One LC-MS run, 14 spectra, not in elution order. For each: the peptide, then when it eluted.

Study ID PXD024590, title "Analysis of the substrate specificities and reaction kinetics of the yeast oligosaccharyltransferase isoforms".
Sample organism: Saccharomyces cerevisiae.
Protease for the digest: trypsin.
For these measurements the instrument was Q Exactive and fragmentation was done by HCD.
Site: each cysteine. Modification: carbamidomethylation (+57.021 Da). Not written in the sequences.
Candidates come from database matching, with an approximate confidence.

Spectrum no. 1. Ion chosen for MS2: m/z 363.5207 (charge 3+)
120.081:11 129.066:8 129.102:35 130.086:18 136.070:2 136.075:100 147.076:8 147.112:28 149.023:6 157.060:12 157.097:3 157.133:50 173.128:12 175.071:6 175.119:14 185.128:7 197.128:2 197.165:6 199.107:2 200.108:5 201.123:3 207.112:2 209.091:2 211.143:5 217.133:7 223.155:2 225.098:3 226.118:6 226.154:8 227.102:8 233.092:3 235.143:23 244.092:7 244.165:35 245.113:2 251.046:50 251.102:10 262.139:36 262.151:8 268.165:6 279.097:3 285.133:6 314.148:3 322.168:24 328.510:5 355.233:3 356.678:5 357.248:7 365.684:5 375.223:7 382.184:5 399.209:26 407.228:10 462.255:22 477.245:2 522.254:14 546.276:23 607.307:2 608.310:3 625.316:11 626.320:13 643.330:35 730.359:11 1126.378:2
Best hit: AISSSPFHSR [firm]
Explained peaks: 120.08 Imm-F | 157.13 a2 | 175.12 y1 | 185.13 b2 | 200.11 y3++ | 244.17 a3 | 262.15 y2 | 322.17 y5++ | 356.68 y6-H2O++ | 365.68 y6++ | 382.18 y3-NH3 | 399.21 y3 | 546.28 y4 | 625.32 y5-H2O | 643.33 y5 | 730.36 y6
RT: 19.0 min

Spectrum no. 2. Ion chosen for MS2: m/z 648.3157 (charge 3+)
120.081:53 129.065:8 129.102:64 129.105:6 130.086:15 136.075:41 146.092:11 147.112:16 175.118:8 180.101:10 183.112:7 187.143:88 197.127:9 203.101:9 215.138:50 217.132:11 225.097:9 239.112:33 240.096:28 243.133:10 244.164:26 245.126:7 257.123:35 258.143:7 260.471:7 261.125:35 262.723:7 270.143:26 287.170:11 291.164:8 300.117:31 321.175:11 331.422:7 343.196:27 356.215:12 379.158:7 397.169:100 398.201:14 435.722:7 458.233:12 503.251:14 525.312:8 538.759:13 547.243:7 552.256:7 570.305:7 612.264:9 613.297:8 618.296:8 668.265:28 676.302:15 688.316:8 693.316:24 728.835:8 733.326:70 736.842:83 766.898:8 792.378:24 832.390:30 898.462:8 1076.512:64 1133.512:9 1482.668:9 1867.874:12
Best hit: TLQQPPSDPFVGSMHSSK [firm]
Explained peaks: 120.08 Imm-F | 129.10 y1-H2O | 130.09 y1-NH3 | 147.11 y1 | 187.14 a2 | 197.13 b2-H2O | 215.14 b2 | 217.13 int(PF-CO) | 225.10 int(HS) | 245.13 int(PF) | 257.12 int(QQ) | 300.12 int(PSD) | 321.18 y3 | 343.20 b3 | 397.17 int(PPSD) | 458.23 y4 | 538.76 y10++ | 676.30 y6 | 688.32 y13++ | 733.33 y7 | 736.84 y14++ | 832.39 y8 | 1076.51 y10
RT: 47.8 min

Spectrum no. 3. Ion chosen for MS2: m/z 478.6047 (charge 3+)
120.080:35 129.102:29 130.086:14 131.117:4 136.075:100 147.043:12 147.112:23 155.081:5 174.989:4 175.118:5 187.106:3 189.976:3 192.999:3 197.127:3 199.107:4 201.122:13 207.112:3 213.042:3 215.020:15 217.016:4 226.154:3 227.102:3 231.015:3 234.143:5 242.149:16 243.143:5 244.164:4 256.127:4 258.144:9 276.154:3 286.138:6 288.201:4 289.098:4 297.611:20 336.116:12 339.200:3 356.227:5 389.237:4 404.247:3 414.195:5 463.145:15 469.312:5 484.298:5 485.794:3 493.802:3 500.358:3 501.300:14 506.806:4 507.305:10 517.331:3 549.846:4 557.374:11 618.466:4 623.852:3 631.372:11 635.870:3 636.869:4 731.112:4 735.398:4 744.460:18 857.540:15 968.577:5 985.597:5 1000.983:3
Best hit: YGDLQILNKLEK [firm]
Explained peaks: 129.10 y1-H2O | 130.09 y1-NH3 | 136.08 Imm-Y | 147.11 y1 | 242.15 int(LQ) | 243.14 int(NK) | 258.14 y2-H2O | 276.15 y2 | 286.14 int(GDL) | 336.12 b3 | 356.23 int(LNK) | 389.24 y3 | 414.20 int(GDLQ) | 469.31 int(ILNK) | 484.30 y8-H2O++ | 517.33 y4 | 549.85 y9++ | 631.37 y5 | 635.87 y11++ | 744.46 y6 | 857.54 y7 | 968.58 y8-NH3 | 985.60 y8
RT: 60.6 min

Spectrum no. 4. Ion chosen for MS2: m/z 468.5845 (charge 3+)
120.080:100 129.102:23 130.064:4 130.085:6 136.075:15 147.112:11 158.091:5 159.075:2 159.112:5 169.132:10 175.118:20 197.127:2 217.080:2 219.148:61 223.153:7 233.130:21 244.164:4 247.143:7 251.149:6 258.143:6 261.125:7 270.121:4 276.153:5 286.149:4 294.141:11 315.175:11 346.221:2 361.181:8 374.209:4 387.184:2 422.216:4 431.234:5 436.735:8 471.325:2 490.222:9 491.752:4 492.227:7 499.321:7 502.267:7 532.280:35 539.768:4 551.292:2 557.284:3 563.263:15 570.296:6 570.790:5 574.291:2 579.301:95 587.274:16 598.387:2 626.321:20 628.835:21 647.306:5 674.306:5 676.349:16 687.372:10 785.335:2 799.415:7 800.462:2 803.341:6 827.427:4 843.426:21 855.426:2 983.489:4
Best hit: FVGTRPVDTGAQR [firm]
Explained peaks: 120.08 Imm-F | 158.09 y1-NH3 | 159.08 int(GT) | 169.13 int(PV-CO) | 175.12 y1 | 197.13 int(PV) | 217.08 int(DT) | 219.15 a2 | 247.14 b2 | 258.14 int(VGT) | 286.15 y2-NH3 | 315.18 int(GTR) | 374.21 y3 | 422.22 y8++ | 431.23 y4 | 436.74 b8++ | 491.75 y9-NH3++ | 532.28 y5 | 570.30 y11-H2O++ | 570.79 y11-NH3++ | 579.30 y11++ | 628.84 y12++ | 647.31 y6 | 843.43 y8 | 855.43 b8-NH3
RT: 21.1 min

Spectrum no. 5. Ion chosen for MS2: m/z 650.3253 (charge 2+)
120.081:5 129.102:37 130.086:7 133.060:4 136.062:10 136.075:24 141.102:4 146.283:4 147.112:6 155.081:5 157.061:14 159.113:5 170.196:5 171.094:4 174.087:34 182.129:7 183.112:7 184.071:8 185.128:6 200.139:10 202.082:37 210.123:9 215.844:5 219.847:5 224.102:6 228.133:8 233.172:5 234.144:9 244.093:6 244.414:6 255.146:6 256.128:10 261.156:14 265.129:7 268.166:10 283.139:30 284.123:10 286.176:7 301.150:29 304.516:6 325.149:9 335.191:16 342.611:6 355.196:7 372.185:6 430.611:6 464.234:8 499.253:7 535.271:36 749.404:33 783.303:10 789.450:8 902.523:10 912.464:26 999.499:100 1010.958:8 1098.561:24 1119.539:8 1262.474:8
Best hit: NSVSYTLAETSK [firm]
Explained peaks: 129.10 y1-H2O | 130.09 y1-NH3 | 136.08 Imm-Y | 147.11 y1 | 174.09 a2 | 184.07 b2-H2O | 185.13 int(LA) | 202.08 b2 | 234.14 y2 | 268.17 int(TLA-H2O) | 283.14 b3-H2O | 284.12 b3-NH3 | 286.18 int(TLA) | 301.15 b3 | 335.19 y3 | 464.23 y4 | 535.27 y5 | 749.40 y7 | 912.46 y8 | 999.50 y9 | 1098.56 y10
RT: 36.2 min

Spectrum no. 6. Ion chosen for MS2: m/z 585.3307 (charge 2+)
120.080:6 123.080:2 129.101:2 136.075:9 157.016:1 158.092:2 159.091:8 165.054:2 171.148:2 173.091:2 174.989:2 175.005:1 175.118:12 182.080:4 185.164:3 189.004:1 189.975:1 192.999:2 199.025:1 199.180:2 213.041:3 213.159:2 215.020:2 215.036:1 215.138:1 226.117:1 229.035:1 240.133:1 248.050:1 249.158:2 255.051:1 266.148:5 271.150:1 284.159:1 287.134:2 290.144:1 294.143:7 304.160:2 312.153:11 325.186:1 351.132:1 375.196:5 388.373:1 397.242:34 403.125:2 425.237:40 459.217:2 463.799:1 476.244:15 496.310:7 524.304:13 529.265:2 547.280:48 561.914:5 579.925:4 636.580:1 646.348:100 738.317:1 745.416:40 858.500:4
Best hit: [Gln->pyro-Glu]-QSLLVVATAER [firm]
Explained peaks: 158.09 y1-NH3 | 173.09 int(AT) | 175.12 y1 | 185.16 int(LV-CO) | 213.16 int(LV) | 284.16 a3 | 287.13 y2-NH3 | 294.14 b3-H2O | 304.16 y2 | 312.15 b3 | 375.20 y3 | 397.24 a4 | 425.24 b4 | 459.22 y4-NH3 | 476.24 y4 | 496.31 a5 | 524.30 b5 | 529.27 y5-H2O | 547.28 y5 | 646.35 y6 | 745.42 y7 | 858.50 y8
RT: 84.8 min

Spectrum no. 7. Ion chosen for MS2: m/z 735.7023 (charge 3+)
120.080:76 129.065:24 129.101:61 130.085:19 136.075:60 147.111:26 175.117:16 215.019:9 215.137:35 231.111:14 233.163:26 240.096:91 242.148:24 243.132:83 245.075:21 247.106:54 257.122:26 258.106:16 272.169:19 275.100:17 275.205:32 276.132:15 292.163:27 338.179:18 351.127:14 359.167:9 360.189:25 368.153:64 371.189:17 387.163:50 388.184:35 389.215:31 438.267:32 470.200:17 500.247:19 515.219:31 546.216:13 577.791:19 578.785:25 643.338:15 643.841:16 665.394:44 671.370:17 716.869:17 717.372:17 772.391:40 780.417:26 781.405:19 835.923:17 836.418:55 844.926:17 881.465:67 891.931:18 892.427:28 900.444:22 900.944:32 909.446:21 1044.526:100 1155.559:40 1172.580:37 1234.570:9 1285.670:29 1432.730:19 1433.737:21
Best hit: [Gln->pyro-Glu]-QYLEQQFLQYTDNLYKK [firm]
Explained peaks: 120.08 Imm-F | 129.10 y1-H2O | 130.09 y1-NH3 | 136.08 Imm-Y | 147.11 y1 | 215.14 int(LE-CO) | 240.10 int(EQ-H2O) | 242.15 int(LQ) | 243.13 int(LE) | 247.11 a2 | 257.12 int(QQ) | 258.11 int(EQ) | 275.10 b2 | 275.21 y2 | 276.13 int(QF) | 292.16 int(YK) | 360.19 a3 | 371.19 int(LEQ) | 388.18 b3 | 389.22 int(QFL) | 438.27 y3 | 577.79 y9-H2O++ | 643.34 y10++ | 643.84 y10++ isotope | 665.39 y5 | 716.87 y11++ | 717.37 y11++ isotope | 772.39 y12-NH3++ | 780.42 y6 | 835.92 y13-H2O++ | 836.42 y13-NH3++ | 844.93 y13++ | 881.47 y7 | 900.44 y14-H2O++ | 900.94 y14-NH3++ | 909.45 y14++ | 1044.53 y8 | 1155.56 y9-NH3 | 1172.58 y9 | 1285.67 y10 | 1432.73 y11 | 1433.74 y11 isotope
RT: 92.7 min

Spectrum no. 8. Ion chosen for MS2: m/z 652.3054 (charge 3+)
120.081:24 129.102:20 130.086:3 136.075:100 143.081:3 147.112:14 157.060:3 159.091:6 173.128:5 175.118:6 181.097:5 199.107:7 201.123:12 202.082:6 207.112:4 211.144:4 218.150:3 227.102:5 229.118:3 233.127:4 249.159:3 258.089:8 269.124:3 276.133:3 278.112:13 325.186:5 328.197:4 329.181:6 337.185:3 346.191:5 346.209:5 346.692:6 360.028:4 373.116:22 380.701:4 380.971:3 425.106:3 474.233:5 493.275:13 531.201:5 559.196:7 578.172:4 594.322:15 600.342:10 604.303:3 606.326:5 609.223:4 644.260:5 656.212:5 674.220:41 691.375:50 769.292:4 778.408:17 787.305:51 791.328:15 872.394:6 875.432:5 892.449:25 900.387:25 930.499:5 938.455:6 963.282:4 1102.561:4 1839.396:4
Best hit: IPCDWDIYNSPTFQAK [firm]
Explained peaks: 120.08 Imm-F | 129.10 y1-H2O | 130.09 y1-NH3 | 136.08 Imm-Y | 147.11 y1 | 159.09 Imm-W | 181.10 int(PT-H2O) | 199.11 int(PT) | 201.12 y2-NH3 | 202.08 int(NS) | 211.14 b2 | 218.15 y2 | 229.12 int(DI) | 258.09 int(PC) | 276.13 int(FQ) | 278.11 int(YN) | 328.20 y3-H2O | 329.18 y3-NH3 | 337.19 y6-H2O++ | 346.19 y6++ | 346.21 y3 | 373.12 int(PCD) | 380.70 y7-H2O++ | 474.23 int(PTFQ) | 493.28 y4 | 559.20 int(PCDW) | 594.32 y5 | 674.22 int(PCDWD) | 691.38 y6 | 769.29 b6-H2O | 778.41 y7 | 787.31 b6 | 872.39 a7 | 892.45 y8 | 900.39 b7
RT: 77.6 min

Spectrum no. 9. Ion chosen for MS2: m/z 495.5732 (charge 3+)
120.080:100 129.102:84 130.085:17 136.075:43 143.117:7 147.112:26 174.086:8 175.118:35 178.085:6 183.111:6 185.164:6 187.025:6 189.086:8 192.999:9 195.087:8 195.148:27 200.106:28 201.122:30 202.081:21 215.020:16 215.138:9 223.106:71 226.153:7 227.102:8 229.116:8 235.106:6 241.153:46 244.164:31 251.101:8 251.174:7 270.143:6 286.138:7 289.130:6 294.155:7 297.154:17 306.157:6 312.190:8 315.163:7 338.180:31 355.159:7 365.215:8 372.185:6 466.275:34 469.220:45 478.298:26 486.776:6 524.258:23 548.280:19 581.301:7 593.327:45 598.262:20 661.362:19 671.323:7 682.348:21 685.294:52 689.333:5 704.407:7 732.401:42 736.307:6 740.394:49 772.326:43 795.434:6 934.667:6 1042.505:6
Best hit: NSIGVELSSEYMR [firm]
Explained peaks: 136.08 Imm-Y | 174.09 a2 | 175.12 y1 | 202.08 b2 | 286.14 int(GVE) | 289.13 y2-NH3 | 297.15 b3-H2O | 306.16 y2 | 315.16 b3 | 355.16 b4-NH3 | 372.19 b4 | 469.22 y3 | 598.26 y4 | 685.29 y5 | 772.33 y6
RT: 62.7 min

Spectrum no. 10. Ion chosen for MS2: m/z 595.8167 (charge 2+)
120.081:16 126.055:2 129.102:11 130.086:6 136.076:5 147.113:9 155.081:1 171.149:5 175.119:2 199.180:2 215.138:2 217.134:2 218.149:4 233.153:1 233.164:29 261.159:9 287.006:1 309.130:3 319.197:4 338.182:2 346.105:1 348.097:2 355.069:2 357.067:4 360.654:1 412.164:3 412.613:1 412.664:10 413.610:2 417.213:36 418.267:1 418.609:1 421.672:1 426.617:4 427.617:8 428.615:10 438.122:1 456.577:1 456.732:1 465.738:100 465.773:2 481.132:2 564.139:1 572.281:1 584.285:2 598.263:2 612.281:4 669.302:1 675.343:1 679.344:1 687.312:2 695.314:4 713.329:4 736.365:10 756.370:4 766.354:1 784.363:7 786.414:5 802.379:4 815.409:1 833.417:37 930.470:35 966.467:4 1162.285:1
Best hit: IFPPGCTVTAK [firm]
Explained peaks: 120.08 Imm-F | 129.10 y1-H2O | 130.09 y1-NH3 | 147.11 y1 | 155.08 int(PG) | 218.15 y2 | 233.16 a2 | 261.16 b2 | 319.20 y3 | 412.16 int(PPGC) | 417.21 y8++ | 418.27 y4 | 456.73 y9-H2O++ | 465.74 y9++ | 612.28 int(PPGCTV) | 679.34 y6 | 736.37 y7 | 815.41 y8-H2O | 833.42 y8 | 930.47 y9
RT: 41.7 min

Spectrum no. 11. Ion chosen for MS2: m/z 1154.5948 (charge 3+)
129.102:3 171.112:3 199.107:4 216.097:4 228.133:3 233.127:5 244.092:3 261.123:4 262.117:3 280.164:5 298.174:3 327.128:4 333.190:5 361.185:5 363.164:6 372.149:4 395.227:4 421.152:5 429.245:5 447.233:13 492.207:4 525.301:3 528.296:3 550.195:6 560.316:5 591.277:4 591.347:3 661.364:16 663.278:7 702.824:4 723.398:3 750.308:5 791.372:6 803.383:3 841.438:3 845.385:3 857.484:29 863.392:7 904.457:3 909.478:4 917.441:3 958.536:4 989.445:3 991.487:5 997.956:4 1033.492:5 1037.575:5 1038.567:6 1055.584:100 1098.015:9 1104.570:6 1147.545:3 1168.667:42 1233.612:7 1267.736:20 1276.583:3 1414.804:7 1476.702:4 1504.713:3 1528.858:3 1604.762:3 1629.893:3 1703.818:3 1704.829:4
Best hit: LSPYCELKIENEQVETNFVLPTPVTLNWK [firm]
Explained peaks: 129.10 y1-H2O | 171.11 int(PT-CO) | 199.11 int(PT) | 216.10 int(TN) | 228.13 int(QV) | 233.13 int(PY-CO) | 244.09 int(EN) | 261.12 int(PY) | 262.12 int(NF) | 280.16 b3-H2O | 298.17 b3 | 333.19 y2 | 361.19 int(NFV) | 363.16 int(TNF) | 372.15 int(NEQ) | 395.23 int(PTPV) | 421.15 int(PYC) | 429.25 y7++ | 447.23 y3 | 492.21 int(ETNF) | 525.30 int(PVTLN) | 528.30 y9++ | 550.20 int(PYCE) | 560.32 y4 | 661.36 y5 | 663.28 int(PYCEL) | 750.31 b6 | 791.37 int(PYCELK) | 845.39 b7-H2O | 857.48 y7 | 863.39 b7 | 958.54 y8 | 991.49 b8 | 1037.58 y9-H2O | 1038.57 y9-NH3 | 1055.58 y9 | 1098.02 b18++ | 1104.57 b9 | 1147.55 b19++ | 1168.67 y10 | 1233.61 b10 | 1267.74 y11 | 1414.80 y12 | 1476.70 b12 | 1528.86 y13 | 1604.76 b13 | 1629.89 y14 | 1703.82 b14 | 1704.83 b14 isotope
RT: 92.1 min

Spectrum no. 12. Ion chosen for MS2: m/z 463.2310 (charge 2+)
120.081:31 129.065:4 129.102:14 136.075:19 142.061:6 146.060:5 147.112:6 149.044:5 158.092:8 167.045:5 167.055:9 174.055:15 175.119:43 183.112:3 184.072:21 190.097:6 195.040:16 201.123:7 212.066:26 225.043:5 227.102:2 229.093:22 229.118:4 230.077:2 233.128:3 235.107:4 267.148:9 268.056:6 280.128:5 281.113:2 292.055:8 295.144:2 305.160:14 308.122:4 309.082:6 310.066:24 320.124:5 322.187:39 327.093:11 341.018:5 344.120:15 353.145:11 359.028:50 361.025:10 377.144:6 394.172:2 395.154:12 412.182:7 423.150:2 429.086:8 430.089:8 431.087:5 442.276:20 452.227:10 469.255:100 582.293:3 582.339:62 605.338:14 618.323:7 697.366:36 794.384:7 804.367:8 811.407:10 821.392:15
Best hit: NNDIFFR [firm]
Explained peaks: 120.08 Imm-F | 158.09 y1-NH3 | 175.12 y1 | 201.12 int(DI-CO) | 212.07 b2-NH3 | 229.09 b2 | 229.12 int(DI) | 230.08 int(ND) | 267.15 int(FF-CO) | 295.14 int(FF) | 305.16 y2-NH3 | 322.19 y2 | 327.09 b3-NH3 | 344.12 b3 | 452.23 y3-NH3 | 469.26 y3 | 582.34 y4 | 697.37 y5 | 794.38 y6-NH3 | 811.41 y6
RT: 51.5 min

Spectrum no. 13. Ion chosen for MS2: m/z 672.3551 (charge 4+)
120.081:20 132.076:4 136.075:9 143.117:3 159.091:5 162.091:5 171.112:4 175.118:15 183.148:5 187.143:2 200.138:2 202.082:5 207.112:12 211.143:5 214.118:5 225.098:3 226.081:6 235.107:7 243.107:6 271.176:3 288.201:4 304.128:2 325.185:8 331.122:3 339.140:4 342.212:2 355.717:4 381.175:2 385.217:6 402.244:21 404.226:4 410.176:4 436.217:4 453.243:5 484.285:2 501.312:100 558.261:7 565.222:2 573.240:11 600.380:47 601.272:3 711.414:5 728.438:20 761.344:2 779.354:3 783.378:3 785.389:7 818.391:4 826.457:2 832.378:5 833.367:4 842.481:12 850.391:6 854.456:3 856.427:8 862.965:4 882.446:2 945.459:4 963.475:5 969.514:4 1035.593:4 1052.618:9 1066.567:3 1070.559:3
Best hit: FSSNETLAIVYSHNAPLNQVVNLR [firm]
Explained peaks: 120.08 Imm-F | 136.08 Imm-Y | 175.12 y1 | 183.15 int(PL-CO) | 202.08 int(SN) | 207.11 a2 | 211.14 int(PL) | 214.12 int(VN) | 225.10 int(SH) | 235.11 b2 | 243.11 int(NQ) | 271.18 y2-NH3 | 288.20 y2 | 304.13 b3-H2O | 325.19 int(PLN) | 331.12 int(SNE) | 339.14 int(SHN) | 385.22 y3-NH3 | 402.24 y3 | 410.18 int(SHNA) | 453.24 int(PLNQ) | 484.29 y4-NH3 | 501.31 y4 | 565.22 b5 | 600.38 y5 | 711.41 y6-NH3 | 728.44 y6 | 761.34 b7-H2O | 779.35 b7 | 832.38 b8-H2O | 833.37 b8-NH3 | 842.48 y7 | 850.39 b8 | 945.46 b9-H2O | 963.48 b9 | 1035.59 y9-NH3 | 1052.62 y9
RT: 83.8 min

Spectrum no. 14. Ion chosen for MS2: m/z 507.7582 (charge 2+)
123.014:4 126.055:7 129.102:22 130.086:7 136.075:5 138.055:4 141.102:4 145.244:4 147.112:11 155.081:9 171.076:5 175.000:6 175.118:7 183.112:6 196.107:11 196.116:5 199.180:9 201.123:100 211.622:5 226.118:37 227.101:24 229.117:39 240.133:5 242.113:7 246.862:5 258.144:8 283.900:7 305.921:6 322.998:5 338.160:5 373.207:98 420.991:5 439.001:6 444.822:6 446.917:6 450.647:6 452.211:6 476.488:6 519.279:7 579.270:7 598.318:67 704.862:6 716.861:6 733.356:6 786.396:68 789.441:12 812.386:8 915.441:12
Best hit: VESTPQPEK [firm]
Explained peaks: 129.10 y1-H2O | 130.09 y1-NH3 | 147.11 y1 | 201.12 a2 | 226.12 int(PQ) | 227.10 int(PE) | 229.12 b2 | 258.14 y2-H2O | 373.21 y3 | 452.21 int(PQPE) | 598.32 y5 | 786.40 y7 | 915.44 y8
RT: 10.9 min